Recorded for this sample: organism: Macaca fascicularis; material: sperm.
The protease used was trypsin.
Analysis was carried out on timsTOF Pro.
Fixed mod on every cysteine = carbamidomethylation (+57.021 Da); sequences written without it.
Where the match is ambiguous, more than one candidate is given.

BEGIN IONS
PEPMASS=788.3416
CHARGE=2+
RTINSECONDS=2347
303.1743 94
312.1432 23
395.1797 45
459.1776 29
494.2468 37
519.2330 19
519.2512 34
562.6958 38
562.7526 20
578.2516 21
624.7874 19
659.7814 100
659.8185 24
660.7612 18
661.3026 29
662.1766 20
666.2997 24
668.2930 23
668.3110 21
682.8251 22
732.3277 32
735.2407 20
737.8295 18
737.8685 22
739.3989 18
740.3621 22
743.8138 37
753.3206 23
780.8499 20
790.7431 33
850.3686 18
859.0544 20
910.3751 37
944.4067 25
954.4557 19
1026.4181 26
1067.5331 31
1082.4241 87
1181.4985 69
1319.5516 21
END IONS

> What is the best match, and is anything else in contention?
AWHVGDFEDTDQR [99%]

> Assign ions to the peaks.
{"y2": 303.1743, "b3": 395.1797, "b4": 494.2468, "y4": 519.2512, "y11++": 659.7814, "b6": 666.2997, "y12-H2O++": 743.8138, "y7": 910.3751, "y9": 1082.4241, "y10": 1181.4985}

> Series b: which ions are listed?
b3, b4 and b6.